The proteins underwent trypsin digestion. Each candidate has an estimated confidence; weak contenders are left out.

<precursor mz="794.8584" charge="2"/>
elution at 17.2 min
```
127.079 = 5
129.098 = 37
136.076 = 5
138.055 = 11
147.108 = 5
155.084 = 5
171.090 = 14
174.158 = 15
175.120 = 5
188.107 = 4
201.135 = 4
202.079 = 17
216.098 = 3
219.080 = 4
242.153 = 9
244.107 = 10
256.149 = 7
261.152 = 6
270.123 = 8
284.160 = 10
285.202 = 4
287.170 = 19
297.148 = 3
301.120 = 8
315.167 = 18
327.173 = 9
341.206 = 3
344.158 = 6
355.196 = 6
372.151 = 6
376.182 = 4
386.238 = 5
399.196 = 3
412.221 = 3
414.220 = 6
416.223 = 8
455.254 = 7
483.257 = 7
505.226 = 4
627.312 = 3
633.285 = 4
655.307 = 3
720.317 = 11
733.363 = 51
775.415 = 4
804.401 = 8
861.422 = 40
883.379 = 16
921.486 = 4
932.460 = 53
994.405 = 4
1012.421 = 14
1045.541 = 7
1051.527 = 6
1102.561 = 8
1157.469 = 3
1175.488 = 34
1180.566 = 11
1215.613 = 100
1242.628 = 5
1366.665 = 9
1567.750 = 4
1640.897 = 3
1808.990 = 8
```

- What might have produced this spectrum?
  SGGLVYEYSQEDNK
Estimated probability: 0.99
Runners-up: none in contention

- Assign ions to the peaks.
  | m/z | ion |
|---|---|
| 136.076 | immonium Y |
| 202.079 | b3 |
| 287.170 | a4 |
| 315.167 | b4 |
| 376.182 | y3 |
| 505.226 | y4 |
| 633.285 | y5 |
| 720.317 | y6 |
| 883.379 | y7 |
| 994.405 | y8-H2O |
| 1012.421 | y8 |
| 1157.469 | y9-H2O |
| 1175.488 | y9 |

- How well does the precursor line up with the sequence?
  Using the theoretical m/z of 794.8599, one obtains an error of -1.9 ppm.

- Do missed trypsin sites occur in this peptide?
  The peptide contains none.

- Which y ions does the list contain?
  y3, y4, y5, y6, y7, y8 and y9.

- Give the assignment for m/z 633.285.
  That's y5 at m/z 633.285, in other words the last 5 residues (QEDNK), charge 1+.